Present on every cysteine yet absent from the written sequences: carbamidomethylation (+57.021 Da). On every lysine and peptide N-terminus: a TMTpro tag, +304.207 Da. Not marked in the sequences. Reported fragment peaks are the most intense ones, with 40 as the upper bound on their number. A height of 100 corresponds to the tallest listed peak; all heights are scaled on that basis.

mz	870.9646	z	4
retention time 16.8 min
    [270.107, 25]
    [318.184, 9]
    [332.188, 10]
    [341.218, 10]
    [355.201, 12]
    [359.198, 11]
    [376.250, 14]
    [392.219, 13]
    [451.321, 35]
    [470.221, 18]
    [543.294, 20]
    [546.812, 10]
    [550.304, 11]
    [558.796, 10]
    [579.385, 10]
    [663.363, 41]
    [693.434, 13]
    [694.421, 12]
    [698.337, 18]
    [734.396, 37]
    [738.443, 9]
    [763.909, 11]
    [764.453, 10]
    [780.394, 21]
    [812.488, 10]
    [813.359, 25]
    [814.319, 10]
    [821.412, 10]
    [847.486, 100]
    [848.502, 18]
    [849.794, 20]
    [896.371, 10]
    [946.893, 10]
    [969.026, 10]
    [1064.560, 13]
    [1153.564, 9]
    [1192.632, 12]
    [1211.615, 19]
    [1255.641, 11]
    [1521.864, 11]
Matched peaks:
- 847.486: b6+
- 663.363: b4+
- 734.396: b5+
- 451.321: y1+
- 270.107: int PDG
- 376.250: b1+
- 693.434: y3+
- 1255.641: y9+
- 579.385: y2+
- 969.026: y15++
- 764.453: y4+
- 341.218: int ILN
Proposed sequence: AGTEALPDGLSVEDILNLLGM[Oxidation]ESAANQK 0.90
Molecular formula: C137[13C]14H252N34[15N]4O52S
Mass error: -0.6 ppm
Share of listed intensity explained: 46%
Cleavages seen: 10 of 27
Protein: Secretogranin-2 (SCG2, P13521)
Measured neutral mass: 3479.829 Da
Residues the ladder does not order: G2-E4, P7-E13, D14-L19, G20-A24

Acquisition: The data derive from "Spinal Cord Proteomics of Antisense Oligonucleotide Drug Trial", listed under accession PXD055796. Species: Homo sapiens. The proteins were cleaved with trypsin. Which instrument and fragmentation? Orbitrap Astral and HCD.